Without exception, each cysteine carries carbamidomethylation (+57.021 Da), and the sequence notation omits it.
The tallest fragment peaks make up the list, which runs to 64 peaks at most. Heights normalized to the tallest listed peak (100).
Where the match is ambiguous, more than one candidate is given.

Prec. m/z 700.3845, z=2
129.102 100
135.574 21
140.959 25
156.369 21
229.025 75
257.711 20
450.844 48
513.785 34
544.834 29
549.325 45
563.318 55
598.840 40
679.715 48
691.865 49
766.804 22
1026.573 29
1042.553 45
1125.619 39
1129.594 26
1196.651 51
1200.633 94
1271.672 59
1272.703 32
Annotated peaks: 513.785 b10 2+ | 563.318 b11 2+ | 598.840 b12 2+ | 691.865 parent-NH3 2+ | 1026.573 b10 | 1042.553 y10 | 1125.619 b11 | 1129.594 y11 | 1196.651 b12 | 1200.633 y12 | 1271.672 y13
Peptide: KAASAAQRELVAQG
Reliability: almost certain, 99%
Could also be: none in contention
Elemental formula: C58H102N20O20
Calculated mass: 1398.7579 Da
Error: -2.5 ppm
Explained intensity: 52%
Bonds covered: 7 of 13
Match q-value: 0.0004
From protein: Talin-1 (TLN1, Q9Y490)
Precursor neutral mass: 1398.754 Da
Order not fixed by the main ion series: A5-L10, Q13-G14

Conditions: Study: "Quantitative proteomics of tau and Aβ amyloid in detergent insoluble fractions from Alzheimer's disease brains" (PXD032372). organism=Homo sapiens. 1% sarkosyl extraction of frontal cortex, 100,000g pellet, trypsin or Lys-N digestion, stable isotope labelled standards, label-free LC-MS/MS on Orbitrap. The proteins had been digested by Lys-N. Instrument and fragmentation method: Orbitrap Eclipse, HCD.